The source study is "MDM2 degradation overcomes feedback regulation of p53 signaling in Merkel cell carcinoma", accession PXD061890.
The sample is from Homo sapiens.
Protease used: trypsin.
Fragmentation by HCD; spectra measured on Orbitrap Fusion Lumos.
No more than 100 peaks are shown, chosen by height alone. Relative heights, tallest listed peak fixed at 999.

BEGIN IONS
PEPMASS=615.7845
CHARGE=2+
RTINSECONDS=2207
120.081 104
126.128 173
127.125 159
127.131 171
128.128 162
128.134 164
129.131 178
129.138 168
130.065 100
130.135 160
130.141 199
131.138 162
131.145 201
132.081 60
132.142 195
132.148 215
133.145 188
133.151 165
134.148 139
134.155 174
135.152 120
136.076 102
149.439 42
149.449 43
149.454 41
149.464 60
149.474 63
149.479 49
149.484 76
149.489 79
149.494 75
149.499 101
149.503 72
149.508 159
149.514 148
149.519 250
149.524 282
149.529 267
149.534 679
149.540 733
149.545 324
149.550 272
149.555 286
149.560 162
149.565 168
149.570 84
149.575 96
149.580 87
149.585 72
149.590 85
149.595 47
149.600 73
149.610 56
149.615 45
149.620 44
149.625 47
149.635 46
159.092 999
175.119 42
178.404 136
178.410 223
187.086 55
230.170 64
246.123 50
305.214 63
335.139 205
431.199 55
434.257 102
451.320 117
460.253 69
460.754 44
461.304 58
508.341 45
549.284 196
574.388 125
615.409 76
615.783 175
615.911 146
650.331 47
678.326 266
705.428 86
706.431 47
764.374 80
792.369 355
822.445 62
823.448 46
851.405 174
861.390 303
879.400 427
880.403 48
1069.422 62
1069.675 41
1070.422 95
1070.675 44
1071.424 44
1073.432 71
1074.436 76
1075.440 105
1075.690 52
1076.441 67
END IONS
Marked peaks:
* 434.257 = b1
* 549.284 = b2
* 678.326 = b3
* 792.369 = b4
* 879.400 = b5
* 861.390 = b5-H2O
* 650.331 = a3
* 764.374 = a4
* 851.405 = a5
* 615.783 = precursor++
* 120.081 = imm(F)
* 159.092 = imm(W)
* 305.214 = whole tag
* 126.128 = reporter
* 127.125 = reporter
* 127.131 = reporter
* 128.128 = reporter
* 128.134 = reporter
* 129.131 = reporter
* 129.138 = reporter
* 130.135 = reporter
* 130.141 = reporter
* 131.138 = reporter
* 131.145 = reporter
* 132.142 = reporter
* 132.148 = reporter
* 133.145 = reporter
* 133.151 = reporter
* 134.148 = reporter
* 134.155 = reporter
* 135.152 = reporter
* 880.403 = b5 M+1
Possible sequences:
1) (+304.21)-EDENSWF (0.98)
PTMs: a TMTpro tag on the N-terminus
Chemical formula: C49[13C]7H76N10[15N]2O19
Calculated monoisotopic mass: 1229.5525 Da
Mass error: +1.6 ppm
Share of listed intensity explained: 45%
Cleavages seen: 5 of 6
From protein: Double-strand break repair protein MRE11 (MRE11, P49959)
Position in protein: 205-211
Protein's organism: Homo sapiens
Specificity: one end was not made by the enzyme
Order taken from the database: W6-F7